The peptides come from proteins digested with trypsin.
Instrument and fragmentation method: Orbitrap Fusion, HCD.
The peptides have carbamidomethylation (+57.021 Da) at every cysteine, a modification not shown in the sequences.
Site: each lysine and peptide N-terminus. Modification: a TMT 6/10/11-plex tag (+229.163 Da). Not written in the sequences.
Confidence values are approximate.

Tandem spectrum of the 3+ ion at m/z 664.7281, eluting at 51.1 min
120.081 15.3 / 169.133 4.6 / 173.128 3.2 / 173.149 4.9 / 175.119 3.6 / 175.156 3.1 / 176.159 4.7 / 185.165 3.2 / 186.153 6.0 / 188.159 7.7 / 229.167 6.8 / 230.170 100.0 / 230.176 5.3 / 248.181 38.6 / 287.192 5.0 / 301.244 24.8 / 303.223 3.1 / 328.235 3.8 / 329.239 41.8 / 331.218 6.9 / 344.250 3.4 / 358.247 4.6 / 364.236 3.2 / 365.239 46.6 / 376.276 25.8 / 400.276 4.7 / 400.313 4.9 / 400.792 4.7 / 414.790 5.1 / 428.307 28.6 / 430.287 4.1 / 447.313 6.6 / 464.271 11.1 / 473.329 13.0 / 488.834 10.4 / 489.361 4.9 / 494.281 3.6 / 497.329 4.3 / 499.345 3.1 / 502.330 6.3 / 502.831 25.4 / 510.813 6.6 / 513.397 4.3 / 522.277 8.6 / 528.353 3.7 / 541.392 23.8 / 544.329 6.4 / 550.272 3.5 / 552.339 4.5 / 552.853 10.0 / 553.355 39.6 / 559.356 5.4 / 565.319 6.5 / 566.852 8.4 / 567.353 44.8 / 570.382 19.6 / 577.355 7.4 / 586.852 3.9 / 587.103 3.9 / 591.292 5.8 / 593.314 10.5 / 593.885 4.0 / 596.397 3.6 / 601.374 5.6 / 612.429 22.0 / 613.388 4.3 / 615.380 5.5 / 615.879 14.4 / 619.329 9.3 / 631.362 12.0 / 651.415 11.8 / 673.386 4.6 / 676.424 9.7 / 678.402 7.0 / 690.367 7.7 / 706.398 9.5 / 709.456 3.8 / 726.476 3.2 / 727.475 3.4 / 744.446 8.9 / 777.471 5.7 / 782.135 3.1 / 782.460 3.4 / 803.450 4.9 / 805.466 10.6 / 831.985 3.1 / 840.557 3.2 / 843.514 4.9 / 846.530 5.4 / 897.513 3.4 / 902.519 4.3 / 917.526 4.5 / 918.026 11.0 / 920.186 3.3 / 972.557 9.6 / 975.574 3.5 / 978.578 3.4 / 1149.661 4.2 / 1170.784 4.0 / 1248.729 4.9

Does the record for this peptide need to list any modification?
The answer is no.

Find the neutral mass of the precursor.
1991.162 Da, the result of (m/z minus 1.00728) times 3.

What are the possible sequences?
  TVNSIVEFFRPPK: 99%

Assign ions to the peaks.
whole tag (230.170), y3-NH3 (553.355), y1 (376.276), y3 (570.382), immonium F (120.081), y2 (473.329), b4 (631.362), b7 (972.557), b5 (744.446), b1 (331.218), y6++ (510.813), b3 (544.329), y8 (1248.729), b6 (843.514), y7 (1149.661), b2 (430.287), y4-NH3 (709.456), y4 (726.476), a1 (303.223)

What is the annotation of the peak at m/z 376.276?
The identity of the m/z 376.276 peak is y1: the last residue (K), charge 1+.

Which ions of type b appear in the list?
b1, b2, b3, b4, b5, b6 and b7.

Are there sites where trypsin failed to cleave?
None present.

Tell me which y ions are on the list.
y1, y2, y3, y4, y6, y7 and y8.